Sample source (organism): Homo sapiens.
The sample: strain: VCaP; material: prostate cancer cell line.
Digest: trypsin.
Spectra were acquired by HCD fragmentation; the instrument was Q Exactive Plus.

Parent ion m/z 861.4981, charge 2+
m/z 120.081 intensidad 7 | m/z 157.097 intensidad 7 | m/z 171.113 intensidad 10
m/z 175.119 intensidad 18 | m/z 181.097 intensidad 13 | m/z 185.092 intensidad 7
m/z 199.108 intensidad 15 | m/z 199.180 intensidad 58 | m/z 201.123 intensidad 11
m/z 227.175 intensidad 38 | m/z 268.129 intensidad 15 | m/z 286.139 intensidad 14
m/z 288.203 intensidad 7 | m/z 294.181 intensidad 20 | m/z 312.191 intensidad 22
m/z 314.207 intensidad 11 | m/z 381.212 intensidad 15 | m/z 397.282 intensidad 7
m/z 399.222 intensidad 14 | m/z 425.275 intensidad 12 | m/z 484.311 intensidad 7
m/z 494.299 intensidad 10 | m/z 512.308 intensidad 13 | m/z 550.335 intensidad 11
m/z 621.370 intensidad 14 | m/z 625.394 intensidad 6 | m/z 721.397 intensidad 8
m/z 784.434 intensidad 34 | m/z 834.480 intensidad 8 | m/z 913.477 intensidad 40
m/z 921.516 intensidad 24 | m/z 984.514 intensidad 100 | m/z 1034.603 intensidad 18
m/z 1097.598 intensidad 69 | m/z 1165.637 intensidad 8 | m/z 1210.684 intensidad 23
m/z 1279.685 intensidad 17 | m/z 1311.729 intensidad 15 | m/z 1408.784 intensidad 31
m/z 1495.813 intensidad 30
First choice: IISPTLLAEYAYVLR
Match confidence: very strong, 99%
Share of listed intensity explained: 86%; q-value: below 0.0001; Taxon: Homo sapiens; Observed mass: 1720.982 Da; Residues the ladder does not order: Y12-V13
Fragment matches: y8 984.514, y9 1097.598, a2 199.180, y7 913.477, b2 227.175, y6 784.434, y12 1408.784, y13 1495.813, y10 1210.684, int(PTL) 312.191, int(PTL-18) 294.181, y1 175.119, int(SPT-18) 268.129, y11 1311.729, int(PT) 199.108, y5 621.370, int(SPT) 286.139, int(ISPT) 399.222, int(PT-18) 181.097, b5 512.308, int(PTLL) 425.275, y4 550.335, b3 314.207, int(IS) 201.123, int(PT-28) 171.113, b5-18 494.299, y2 288.203, a5 484.311, int(SP-28) 157.097, int(SP) 185.092, b6 625.394
Likely co-fragmented peptide: VSGSINMLSLTQGLFR, 2+, precursor 861.97. Ions: y6 721.397, y7 834.480, y8 921.516, y9 1034.603, y10 1165.637, y11 1279.685